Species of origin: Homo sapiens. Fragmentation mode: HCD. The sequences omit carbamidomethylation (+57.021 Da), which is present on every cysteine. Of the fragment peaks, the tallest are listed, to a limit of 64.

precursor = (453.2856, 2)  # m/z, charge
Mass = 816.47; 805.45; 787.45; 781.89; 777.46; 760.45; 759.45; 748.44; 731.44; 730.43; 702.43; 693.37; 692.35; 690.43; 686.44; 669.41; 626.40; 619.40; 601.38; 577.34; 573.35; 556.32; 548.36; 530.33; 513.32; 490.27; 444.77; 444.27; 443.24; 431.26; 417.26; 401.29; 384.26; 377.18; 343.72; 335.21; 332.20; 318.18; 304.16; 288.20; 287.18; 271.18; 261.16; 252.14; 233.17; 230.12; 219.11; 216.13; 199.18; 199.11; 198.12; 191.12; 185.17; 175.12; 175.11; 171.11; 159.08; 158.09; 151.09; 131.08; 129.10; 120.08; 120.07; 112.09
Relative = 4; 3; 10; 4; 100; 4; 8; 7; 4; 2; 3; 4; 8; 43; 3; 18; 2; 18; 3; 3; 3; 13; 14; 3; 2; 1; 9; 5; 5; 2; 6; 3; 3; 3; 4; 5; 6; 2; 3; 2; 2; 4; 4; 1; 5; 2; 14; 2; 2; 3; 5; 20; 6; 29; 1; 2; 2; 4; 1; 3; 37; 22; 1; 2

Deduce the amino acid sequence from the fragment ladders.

The uncharged mass of the precursor at m/z 453.2856 (2+) is 904.557 Da.

In the y series, reading runs from the C-terminus and begins at water plus a proton (19.018):
y1 175.12: +156.10 = R
y2 288.20: +113.08 = L/I
y3 401.29: +113.09 = L/I
y4 548.36: +147.07 = F
y5 619.40: +71.04 = A
y6 690.43: +71.03 = A
y7 777.46: +87.03 = S
Interval from the last y ion to the full peptide (MH+): 128.10 = K

Record: peptide KSAAFLLR, matched; mass 904.549 Da, calculated. Note that the steps do not separate L from I.

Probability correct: 0.99
What each peak is: 175.12 [y1], 288.20 [y2], 401.29 [y3], 548.36 [y4], 619.40 [y5], 690.43 [y6], 777.46 [y7], 216.13 [b2], 158.09 [y1-NH3], 271.18 [y2-NH3], 384.26 [y3-NH3], 759.45 [y7-H2O], 198.12 [b2-H2O], 199.11 [b2-NH3], 444.27 [precursor-H2O++], 444.77 [precursor-NH3++], 131.08 [internal SA-CO], 159.08 [internal SA], 191.12 [internal AF-CO], 219.11 [internal AF], 230.12 [internal SAA], 233.17 [internal FL-CO], 261.16 [internal FL], 332.20 [internal AFL], 377.18 [internal SAAF], 112.09 [imm(R-NH3)], 120.08 [imm(F)]